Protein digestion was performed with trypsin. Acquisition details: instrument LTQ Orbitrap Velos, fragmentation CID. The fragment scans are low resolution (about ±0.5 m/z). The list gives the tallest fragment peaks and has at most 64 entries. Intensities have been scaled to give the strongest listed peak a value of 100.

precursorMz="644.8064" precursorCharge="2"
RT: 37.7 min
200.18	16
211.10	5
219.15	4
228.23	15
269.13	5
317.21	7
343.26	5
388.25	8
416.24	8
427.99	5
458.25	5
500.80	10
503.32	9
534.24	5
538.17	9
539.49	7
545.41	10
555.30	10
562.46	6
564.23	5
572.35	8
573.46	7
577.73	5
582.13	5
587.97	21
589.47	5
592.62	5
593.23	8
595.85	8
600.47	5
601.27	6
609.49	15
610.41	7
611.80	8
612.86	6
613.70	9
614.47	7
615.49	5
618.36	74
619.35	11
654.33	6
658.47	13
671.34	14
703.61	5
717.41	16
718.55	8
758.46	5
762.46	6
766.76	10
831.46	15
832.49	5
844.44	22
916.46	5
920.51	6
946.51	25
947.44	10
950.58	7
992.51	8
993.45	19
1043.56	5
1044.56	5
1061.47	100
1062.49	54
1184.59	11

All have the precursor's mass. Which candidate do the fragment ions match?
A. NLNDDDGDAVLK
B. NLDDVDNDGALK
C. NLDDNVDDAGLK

C

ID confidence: 0.99
Fragment assignments: 1061.47 = y10, 618.36 = y6, 1062.49 = y10 M+1, 946.51 = y9, 587.97 = y11++, 717.41 = y7, 200.18 = a2, 831.46 = y8, 228.23 = b2, 671.34 = b6, 619.35 = y6 M+1, 555.30 = b5-NH3, 947.44 = y9 M+1, 503.32 = y5, 572.35 = b5, 718.55 = y7 M+1, 388.25 = y4, 416.24 = y8++, 317.21 = y3, 654.33 = b6-NH3, 601.27 = y6-NH3, 1043.56 = y10-H2O, 211.10 = b2-NH3, 832.49 = y8 M+1, 458.25 = b4, 600.47 = y6-H2O, 758.46 = a7, 343.26 = b3